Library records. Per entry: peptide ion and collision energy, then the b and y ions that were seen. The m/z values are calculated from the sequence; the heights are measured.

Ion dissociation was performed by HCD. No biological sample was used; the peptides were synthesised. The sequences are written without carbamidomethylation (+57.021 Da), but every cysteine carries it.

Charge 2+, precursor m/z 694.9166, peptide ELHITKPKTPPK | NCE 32
147.113 <7> (y1)
244.166 <26> (y2)
341.218 <100> (y3)
380.193 <76> (b3)
442.266 <10> (y4)
493.277 <23> (b4)
505.324 <3> (y9²⁺)
573.338 <4> (b10²⁺)
573.853 <41> (y10²⁺)
594.325 <11> (b5)
630.395 <6> (y11²⁺)
667.414 <22> (y6)
722.420 <8> (b6)
795.509 <8> (y7)
896.556 <37> (y8)
947.567 <2> (b8)
1009.640 <20> (y9)
1048.615 <12> (b9)
1146.699 <4> (y10)

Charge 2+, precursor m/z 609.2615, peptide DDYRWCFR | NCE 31
175.119 <4> (y1)
231.061 <1> (b2)
322.187 <1> (y2)
334.652 <1> (y4²⁺)
368.656 <1> (b5²⁺)
394.124 <1> (b3)
412.703 <1> (y5²⁺)
448.671 <1> (b6²⁺)
482.218 <3> (y3)
494.235 <100> (y6²⁺)
550.226 <2> (b4)
551.748 <14> (y7²⁺)
668.297 <7> (y4)
736.305 <1> (b5)
896.336 <2> (b6)
1043.404 <1> (b7)

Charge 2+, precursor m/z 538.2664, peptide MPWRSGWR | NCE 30
175.119 <100> (y1)
229.101 <5> (b2)
415.180 <4> (b3)
418.220 <5> (y3)
424.220 <10> (y6²⁺)
472.746 <33> (y7²⁺)
505.252 <27> (y4)
571.281 <4> (b4)
661.353 <3> (y5)
901.414 <33> (b7)